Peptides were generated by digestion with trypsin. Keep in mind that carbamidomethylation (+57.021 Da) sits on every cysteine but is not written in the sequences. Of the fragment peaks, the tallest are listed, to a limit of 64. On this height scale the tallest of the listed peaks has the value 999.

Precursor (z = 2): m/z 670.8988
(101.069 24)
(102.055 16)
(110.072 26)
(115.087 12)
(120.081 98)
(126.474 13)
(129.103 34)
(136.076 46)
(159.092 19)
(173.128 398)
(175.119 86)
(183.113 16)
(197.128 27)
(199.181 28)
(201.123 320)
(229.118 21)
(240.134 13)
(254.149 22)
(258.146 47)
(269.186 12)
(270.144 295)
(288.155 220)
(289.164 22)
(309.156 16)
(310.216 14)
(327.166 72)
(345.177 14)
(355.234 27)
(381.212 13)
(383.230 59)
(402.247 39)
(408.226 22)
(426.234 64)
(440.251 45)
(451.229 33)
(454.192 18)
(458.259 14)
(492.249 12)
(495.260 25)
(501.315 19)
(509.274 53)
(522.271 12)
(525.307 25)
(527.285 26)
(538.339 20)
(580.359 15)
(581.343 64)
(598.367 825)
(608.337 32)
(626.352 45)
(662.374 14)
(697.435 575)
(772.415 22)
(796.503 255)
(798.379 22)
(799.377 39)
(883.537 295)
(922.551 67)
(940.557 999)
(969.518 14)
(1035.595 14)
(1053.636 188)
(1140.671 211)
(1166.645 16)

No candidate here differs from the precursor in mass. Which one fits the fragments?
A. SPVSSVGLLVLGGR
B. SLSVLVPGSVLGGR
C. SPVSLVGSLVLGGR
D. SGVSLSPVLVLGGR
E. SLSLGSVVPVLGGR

The answer is E.

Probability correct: 0.99
Assignments: y1 +R = 175.119; y3 +GG = 289.164; y4 +L = 402.247; y5 +V = 501.315; y6 +P = 598.367; y7 +V = 697.435; y8 +V = 796.503; y9 +S = 883.537; y10 +G = 940.557; y11 +L = 1053.636; y12 +S = 1140.671; b2 +SL = 201.123; b3 +S = 288.155; b5 +LG = 458.259; y6-NH3 = 581.343; y10-H2O = 922.551; b2-H2O = 183.113; b3-H2O = 270.144; b4-H2O = 383.230; b5-H2O = 440.251; b6-H2O = 527.285; b7-H2O = 626.352; a2 = 173.128; int VP = 197.128; int SLG-H2O = 240.134; int SLG = 258.146; int SLGS = 345.177